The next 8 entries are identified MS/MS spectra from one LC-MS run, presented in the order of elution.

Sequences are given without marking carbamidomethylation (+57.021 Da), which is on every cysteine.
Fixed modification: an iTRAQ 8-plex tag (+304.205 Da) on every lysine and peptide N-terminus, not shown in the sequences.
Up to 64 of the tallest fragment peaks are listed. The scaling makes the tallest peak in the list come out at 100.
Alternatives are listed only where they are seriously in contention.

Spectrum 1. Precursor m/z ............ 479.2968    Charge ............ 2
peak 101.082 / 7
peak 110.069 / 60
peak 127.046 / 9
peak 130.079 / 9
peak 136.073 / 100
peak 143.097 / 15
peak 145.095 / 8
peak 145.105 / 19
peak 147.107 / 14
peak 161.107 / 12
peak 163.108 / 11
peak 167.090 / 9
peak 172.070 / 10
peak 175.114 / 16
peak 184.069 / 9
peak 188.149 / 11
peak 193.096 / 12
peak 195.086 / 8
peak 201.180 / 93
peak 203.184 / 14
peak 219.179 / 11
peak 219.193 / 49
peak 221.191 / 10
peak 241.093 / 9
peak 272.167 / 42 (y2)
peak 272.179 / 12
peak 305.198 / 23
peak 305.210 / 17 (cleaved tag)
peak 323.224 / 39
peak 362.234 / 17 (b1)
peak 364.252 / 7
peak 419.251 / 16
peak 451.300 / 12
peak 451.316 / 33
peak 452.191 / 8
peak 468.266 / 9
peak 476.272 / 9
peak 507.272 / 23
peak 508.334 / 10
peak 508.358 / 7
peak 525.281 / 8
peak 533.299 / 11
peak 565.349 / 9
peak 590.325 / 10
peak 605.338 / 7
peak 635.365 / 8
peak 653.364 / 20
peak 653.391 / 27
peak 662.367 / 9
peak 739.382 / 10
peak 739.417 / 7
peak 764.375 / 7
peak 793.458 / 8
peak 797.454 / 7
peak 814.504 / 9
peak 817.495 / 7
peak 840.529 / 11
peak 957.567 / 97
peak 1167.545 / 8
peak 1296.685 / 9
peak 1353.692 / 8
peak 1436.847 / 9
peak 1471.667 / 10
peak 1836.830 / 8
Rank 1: GAPGVPR
Conf.: 90%

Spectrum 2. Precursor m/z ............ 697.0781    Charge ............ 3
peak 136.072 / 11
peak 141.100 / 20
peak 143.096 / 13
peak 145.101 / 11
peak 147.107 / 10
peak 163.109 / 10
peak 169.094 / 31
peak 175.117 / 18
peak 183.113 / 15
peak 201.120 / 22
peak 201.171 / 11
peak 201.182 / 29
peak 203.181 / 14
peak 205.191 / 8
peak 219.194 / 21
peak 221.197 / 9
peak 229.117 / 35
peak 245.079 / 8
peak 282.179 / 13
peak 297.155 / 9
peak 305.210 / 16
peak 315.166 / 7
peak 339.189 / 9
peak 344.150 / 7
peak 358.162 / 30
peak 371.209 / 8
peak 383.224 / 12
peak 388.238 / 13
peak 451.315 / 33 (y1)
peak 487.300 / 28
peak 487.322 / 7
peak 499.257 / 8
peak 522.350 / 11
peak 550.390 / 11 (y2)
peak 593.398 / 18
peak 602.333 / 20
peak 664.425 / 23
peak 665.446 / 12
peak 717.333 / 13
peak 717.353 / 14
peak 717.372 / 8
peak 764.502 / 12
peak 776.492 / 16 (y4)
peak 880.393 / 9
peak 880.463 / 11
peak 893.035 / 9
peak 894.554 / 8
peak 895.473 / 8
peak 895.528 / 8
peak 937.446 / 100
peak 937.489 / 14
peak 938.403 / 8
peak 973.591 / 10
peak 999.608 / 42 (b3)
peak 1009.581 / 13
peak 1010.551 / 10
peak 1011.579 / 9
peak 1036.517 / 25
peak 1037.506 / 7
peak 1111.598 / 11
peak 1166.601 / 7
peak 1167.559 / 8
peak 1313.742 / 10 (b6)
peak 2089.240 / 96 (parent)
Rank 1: KFDINSPEVK
Conf.: 90%

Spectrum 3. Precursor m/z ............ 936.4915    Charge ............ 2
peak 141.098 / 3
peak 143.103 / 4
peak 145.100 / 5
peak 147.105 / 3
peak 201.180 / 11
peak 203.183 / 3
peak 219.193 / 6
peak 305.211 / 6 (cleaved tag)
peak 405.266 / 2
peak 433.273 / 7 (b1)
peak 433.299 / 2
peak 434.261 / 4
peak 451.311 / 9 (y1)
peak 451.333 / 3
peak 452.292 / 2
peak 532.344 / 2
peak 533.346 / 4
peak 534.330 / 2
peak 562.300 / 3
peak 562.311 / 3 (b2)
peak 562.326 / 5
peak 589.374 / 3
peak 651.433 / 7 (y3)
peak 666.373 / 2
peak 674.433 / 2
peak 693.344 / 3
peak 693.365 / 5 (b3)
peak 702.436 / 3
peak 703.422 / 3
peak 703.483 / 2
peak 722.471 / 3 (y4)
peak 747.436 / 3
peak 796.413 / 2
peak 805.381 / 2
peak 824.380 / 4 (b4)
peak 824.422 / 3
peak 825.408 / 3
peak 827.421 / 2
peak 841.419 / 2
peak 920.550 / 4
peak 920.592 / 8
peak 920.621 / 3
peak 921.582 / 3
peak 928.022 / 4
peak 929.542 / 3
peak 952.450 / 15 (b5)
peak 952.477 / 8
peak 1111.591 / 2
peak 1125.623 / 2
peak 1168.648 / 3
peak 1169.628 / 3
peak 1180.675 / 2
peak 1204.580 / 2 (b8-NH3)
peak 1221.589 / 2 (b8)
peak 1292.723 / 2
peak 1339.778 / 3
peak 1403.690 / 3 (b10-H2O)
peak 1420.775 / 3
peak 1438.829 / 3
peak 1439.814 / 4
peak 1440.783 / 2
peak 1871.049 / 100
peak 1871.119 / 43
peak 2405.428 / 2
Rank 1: QEMMQPTASIK
Conf.: 99%

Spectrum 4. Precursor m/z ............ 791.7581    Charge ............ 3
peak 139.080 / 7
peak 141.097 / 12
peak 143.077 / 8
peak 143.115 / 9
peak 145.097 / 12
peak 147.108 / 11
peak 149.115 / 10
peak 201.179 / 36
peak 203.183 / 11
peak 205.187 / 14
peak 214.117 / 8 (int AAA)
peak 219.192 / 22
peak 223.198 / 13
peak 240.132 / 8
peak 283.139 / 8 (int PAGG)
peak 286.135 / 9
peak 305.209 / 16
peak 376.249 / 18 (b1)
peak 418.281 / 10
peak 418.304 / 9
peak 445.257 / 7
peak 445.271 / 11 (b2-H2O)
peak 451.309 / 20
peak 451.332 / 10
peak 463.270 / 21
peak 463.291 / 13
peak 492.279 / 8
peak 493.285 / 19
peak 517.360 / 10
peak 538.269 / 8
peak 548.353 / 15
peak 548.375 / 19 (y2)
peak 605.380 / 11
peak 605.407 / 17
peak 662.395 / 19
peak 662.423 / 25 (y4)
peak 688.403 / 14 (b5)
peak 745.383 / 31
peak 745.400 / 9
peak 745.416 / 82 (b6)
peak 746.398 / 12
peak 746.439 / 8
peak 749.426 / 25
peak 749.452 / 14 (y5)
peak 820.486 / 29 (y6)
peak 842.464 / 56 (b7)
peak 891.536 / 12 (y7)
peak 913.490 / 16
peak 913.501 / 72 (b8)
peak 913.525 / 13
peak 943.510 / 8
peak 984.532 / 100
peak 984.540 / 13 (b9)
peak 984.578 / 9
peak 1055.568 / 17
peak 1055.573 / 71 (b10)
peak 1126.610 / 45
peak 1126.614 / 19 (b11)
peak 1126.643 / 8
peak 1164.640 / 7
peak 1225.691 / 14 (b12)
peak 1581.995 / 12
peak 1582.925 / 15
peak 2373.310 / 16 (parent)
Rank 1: ASPAGGPAAAAVADAAASGGPK
Conf.: 99%

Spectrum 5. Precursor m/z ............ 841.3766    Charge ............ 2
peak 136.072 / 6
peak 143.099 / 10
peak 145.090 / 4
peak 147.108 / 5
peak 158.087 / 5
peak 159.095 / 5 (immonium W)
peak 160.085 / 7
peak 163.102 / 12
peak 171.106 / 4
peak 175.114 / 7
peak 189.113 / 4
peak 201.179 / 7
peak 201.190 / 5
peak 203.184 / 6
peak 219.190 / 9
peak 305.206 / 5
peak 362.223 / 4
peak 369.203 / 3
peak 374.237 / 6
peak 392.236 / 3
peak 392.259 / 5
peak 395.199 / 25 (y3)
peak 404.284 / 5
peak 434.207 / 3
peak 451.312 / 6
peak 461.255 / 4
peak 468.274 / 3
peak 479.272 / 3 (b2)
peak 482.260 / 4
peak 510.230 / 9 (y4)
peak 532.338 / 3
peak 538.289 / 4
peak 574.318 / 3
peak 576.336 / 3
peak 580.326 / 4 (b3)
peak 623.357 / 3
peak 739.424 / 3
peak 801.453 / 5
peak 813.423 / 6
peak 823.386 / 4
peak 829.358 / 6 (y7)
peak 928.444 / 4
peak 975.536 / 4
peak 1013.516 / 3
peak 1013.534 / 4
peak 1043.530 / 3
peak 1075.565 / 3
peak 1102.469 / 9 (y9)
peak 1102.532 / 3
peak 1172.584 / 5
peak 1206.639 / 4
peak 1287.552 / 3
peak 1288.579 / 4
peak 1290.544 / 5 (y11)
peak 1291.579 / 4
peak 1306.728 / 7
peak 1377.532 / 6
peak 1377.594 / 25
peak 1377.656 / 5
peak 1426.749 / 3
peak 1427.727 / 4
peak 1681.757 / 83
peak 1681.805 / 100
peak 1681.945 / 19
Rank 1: SSTWSGFDDYGR
Conf.: 90%

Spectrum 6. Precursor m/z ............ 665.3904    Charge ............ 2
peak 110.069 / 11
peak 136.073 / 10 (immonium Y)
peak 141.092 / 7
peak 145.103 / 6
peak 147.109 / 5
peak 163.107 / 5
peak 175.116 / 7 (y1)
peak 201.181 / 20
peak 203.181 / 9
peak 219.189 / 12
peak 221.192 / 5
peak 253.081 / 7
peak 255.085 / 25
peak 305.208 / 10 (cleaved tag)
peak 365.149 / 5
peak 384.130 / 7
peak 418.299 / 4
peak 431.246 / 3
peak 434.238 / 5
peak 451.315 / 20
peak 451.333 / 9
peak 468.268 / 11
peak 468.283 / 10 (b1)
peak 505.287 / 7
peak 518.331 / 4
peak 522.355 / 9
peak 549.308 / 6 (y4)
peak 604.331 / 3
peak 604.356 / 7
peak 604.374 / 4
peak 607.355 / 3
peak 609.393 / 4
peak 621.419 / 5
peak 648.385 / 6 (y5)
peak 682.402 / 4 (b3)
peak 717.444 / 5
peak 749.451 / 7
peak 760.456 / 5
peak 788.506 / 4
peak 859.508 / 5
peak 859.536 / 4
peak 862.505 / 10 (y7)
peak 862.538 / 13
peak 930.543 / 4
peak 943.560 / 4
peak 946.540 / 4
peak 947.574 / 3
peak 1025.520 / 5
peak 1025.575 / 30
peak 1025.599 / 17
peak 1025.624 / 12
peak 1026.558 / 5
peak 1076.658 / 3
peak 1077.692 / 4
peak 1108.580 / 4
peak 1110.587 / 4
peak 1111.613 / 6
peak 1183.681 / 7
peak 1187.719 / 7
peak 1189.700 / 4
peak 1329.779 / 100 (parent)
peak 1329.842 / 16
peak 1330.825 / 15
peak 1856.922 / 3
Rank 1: YLTVQFVR
Conf.: 90%

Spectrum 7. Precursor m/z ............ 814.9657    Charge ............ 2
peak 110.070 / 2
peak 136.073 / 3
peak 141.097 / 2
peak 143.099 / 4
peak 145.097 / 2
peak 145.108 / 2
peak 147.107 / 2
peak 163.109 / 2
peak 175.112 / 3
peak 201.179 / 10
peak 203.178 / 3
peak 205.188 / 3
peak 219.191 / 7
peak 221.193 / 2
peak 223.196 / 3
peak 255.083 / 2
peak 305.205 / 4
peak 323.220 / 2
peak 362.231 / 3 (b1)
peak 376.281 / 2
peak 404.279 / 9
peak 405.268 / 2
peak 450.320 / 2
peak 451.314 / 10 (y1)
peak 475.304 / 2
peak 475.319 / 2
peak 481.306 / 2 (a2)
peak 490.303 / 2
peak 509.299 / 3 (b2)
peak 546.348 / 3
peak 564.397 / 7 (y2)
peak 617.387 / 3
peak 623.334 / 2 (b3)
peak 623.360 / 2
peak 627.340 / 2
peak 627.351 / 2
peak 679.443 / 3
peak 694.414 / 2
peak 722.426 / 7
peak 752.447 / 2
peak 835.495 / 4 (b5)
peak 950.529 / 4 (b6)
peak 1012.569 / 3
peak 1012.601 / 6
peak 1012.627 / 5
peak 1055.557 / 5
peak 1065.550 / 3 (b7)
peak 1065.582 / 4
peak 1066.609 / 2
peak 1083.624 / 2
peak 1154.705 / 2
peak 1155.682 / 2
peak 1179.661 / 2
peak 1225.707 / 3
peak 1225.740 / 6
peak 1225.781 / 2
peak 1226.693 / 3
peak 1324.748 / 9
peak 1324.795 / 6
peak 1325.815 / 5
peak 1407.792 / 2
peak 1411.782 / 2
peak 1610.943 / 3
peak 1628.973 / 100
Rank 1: GFNVIDDIK
Conf.: 90%

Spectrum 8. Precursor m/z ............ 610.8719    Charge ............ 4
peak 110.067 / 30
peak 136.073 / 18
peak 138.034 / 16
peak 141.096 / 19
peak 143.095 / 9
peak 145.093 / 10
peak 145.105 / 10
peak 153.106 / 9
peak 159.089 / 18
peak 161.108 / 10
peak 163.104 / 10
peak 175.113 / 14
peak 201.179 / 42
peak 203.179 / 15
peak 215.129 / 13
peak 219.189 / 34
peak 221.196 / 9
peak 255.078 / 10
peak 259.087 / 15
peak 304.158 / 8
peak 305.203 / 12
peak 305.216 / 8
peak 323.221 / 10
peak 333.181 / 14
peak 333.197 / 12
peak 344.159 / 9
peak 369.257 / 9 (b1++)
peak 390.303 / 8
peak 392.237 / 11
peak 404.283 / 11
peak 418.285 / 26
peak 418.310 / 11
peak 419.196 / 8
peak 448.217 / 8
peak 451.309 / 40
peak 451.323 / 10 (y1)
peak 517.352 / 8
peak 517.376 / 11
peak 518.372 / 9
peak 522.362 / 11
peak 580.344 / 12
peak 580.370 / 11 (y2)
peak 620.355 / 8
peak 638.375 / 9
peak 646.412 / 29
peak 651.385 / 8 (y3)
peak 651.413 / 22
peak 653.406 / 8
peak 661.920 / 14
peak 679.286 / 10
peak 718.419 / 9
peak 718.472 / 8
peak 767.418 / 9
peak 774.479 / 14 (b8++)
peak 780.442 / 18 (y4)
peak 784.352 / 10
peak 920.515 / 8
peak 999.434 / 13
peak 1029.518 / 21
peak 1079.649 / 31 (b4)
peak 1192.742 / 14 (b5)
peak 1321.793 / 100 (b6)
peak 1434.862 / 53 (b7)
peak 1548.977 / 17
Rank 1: KVNELELLLEAEK
Conf.: 99%

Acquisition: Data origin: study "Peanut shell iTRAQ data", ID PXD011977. Sample origin: Arachis hypogaea. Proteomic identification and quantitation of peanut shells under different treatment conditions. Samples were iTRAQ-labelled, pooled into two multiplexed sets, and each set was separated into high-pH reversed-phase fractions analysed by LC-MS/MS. Sample conditions: run type: fraction series; material: shell; extract: high-pH reversed-phase peptide fraction; itraq channels: mixed treatment conditions. Enzymatic digestion was performed using trypsin. Data acquired on TripleTOF 5600.